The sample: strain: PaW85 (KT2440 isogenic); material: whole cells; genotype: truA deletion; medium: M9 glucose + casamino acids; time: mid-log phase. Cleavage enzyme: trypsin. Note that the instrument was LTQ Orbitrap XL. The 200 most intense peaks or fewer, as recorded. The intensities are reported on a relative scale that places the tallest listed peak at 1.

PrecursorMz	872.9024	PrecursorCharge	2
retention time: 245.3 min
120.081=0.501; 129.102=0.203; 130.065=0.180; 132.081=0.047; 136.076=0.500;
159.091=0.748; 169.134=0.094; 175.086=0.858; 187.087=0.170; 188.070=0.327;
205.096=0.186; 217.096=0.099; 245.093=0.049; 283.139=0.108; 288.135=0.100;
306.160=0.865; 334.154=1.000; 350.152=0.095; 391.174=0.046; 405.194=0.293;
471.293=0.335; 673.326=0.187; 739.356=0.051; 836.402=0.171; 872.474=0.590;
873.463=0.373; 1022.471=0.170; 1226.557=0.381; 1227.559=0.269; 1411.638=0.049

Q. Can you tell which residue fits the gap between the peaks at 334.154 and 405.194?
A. gap=71.040; residue=alanine (A); residue mass=71.037

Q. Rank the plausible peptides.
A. FWANPENFGKYWW (confidence 0.99)

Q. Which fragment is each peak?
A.
334.154	b2
306.160	a2
159.091	Imm-W
120.081	Imm-F
136.076	Imm-Y
1226.557	y9
405.194	b3
1227.559	y9 iso1
673.326	int(PENFGK)
205.096	y1
187.087	y1-H2O
283.139	int(ANP)
739.356	y5
1411.638	y11
391.174	y2